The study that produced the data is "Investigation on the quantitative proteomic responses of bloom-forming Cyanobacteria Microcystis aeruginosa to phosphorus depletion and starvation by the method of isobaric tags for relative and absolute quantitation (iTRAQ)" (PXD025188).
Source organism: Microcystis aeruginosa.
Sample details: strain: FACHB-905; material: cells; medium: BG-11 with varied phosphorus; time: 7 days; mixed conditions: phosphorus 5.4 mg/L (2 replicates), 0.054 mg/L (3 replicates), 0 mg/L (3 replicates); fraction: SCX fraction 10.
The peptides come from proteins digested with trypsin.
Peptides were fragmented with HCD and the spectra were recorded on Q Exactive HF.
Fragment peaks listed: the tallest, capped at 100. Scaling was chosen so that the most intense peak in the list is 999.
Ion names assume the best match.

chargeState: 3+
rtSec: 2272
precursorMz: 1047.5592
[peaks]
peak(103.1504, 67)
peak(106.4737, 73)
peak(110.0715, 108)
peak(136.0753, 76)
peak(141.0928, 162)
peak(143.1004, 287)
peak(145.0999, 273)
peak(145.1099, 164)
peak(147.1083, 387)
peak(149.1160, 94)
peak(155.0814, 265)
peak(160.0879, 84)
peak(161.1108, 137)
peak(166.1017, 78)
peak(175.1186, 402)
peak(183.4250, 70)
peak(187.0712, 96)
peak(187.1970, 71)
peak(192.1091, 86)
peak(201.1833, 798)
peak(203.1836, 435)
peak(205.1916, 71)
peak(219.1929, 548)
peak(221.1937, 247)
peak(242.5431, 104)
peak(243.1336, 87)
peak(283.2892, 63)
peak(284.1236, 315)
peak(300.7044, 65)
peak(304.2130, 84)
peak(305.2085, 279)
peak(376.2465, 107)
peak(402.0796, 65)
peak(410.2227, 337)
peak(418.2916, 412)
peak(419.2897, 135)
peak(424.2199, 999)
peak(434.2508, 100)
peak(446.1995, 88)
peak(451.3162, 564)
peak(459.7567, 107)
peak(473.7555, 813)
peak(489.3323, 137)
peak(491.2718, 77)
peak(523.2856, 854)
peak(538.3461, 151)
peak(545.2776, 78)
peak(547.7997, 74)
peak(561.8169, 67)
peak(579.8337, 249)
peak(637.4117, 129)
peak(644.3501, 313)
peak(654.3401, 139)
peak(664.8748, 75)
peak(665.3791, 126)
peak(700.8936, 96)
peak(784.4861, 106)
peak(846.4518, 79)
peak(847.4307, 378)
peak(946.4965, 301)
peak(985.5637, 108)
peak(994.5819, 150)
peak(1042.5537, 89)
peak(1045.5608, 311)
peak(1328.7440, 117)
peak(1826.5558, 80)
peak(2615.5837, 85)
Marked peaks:
451.3162  y1
538.3461  y2
637.4117  y3
784.4861  y4
1328.7440  y10
664.8748  y10^2
847.4307  b5
424.2199  b5^2
946.4965  b6
473.7555  b6^2
1045.5608  b7
523.2856  b7^2
579.8337  b8^2
644.3501  b9^2
700.8936  b10^2
284.1236  int EPG
446.1995  int PGSGF
110.0715  immonium H
136.0753  immonium Y
305.2085  tag ion
Possible identities:
- (+304.21)-GQYGHVVIELEPGEPGSGFVFVSK(+304.21) 0.90
Formula: C131[13C]14H222N34[15N]2O41
Error: -7.8 ppm
Cleavages seen: 11 of 23
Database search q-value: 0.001
Protein match: Elongation factor G (fus, B0JSE1)
Precursor neutral mass: 3139.656 Da
Order not shown by the fragments: G1-H5, E11-E14, P15-V20